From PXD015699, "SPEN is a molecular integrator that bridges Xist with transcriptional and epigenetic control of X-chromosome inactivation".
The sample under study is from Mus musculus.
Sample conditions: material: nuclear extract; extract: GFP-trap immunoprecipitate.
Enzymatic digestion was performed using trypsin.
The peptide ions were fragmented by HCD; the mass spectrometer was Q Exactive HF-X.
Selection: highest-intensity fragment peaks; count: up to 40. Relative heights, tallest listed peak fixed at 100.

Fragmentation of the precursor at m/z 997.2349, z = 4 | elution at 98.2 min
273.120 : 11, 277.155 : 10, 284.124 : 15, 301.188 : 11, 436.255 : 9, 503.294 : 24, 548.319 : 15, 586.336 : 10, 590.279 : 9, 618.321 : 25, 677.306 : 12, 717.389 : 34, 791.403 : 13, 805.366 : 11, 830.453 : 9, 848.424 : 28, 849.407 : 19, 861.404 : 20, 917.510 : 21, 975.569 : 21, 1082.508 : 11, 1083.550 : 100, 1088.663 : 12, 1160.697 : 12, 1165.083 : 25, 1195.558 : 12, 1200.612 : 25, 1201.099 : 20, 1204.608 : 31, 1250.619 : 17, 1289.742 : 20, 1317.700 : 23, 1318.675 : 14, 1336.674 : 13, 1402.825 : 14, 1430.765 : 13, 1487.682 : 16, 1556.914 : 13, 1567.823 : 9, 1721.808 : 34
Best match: LYPSESYLQNYEVAYPDCSPVHLISEASLVDLNTR - 0.90
Modifications: none | Theoretical neutral mass: 3984.9091 Da | Explained intensity: 51% | Protein's organism: Mus musculus | Residues whose order the peaks leave open: L1-Y2, P3-E5, Y7-N10, Y11-E12, P16-V21, S25-A27, S28-L29, L32-R35
Ion assignments:
- y20^2+, 1083.550
- y6, 717.389
- y11, 1204.608
- y22^2+, 1200.612
- y5, 618.321
- y21^2+, 1165.083
- y4, 503.294
- y12, 1317.700
- y8, 917.510
- b12, 1487.682
- y13, 1430.765
- b10, 1195.558
- b6, 677.306
- b2, 277.155
- y14, 1567.823
- b5, 590.279